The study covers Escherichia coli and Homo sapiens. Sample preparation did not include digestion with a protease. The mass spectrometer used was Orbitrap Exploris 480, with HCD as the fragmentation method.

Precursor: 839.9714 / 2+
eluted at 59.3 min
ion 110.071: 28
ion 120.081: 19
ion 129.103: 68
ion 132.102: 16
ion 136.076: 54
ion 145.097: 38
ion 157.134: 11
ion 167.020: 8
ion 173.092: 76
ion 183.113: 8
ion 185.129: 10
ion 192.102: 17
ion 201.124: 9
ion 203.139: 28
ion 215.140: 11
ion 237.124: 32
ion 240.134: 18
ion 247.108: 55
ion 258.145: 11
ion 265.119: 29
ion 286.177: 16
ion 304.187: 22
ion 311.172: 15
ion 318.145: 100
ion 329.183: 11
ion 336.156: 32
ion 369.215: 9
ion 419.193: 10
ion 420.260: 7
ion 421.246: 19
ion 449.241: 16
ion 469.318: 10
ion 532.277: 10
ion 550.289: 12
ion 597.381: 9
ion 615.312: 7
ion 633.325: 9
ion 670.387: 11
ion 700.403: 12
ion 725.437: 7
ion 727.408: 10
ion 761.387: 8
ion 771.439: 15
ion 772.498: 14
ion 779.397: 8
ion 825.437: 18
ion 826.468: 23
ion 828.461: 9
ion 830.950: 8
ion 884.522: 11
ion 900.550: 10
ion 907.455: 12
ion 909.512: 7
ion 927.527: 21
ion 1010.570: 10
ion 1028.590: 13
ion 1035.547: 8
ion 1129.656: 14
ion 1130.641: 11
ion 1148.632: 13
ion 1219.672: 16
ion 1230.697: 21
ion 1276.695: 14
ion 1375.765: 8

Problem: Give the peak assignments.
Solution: 132.102 (y(1) +L), 203.139 (y(2) +A), 304.187 (y(3) +T), 772.498 (y(8)), 900.550 (y(9) +Q), 1129.656 (y(11) +TQ), 1230.697 (y(12) +T), 265.119 (b(2) +YT), 336.156 (b(3) +A), 449.241 (b(4) +L), 550.289 (b(5) +T), 779.397 (b(7) +TQ), 907.455 (b(8) +Q), 1035.547 (b(9) +K), 1148.632 (b(10) +L), 1219.672 (b(11) +A), 1276.695 (b(12) +G), 1375.765 (b(13) +V), 185.129 (y(2)-H2O), 286.177 (y(3)-H2O), 247.108 (b(2)-H2O), 318.145 (b(3)-H2O), 532.277 (b(5)-H2O), 633.325 (b(6)-H2O), 761.387 (b(7)-H2O), 237.124 (a(2)), 421.246 (a(4)), 145.097 (int(TA-CO)), 173.092 (int(TA)), 183.113 (int(VT-H2O)), 201.124 (int(VT)), 215.140 (int(LT)), 240.134 (int(GVT-H2O)), 258.145 (int(GVT)), 329.183 (int(AGVT)), 136.076 (Y immonium)

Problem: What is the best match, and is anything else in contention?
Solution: {"YTALTTQQKLAGVTAL": "high"}

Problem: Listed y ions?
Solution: y1, y2, y3, y8, y9, y11 and y12.

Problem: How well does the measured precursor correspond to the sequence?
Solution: Compared with the calculated m/z (839.9723), the error amounts to -1.1 ppm.

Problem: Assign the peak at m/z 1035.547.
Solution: The identity of the m/z 1035.547 peak is b(9): the first 9 residues (YTALTTQQK), charge 1+.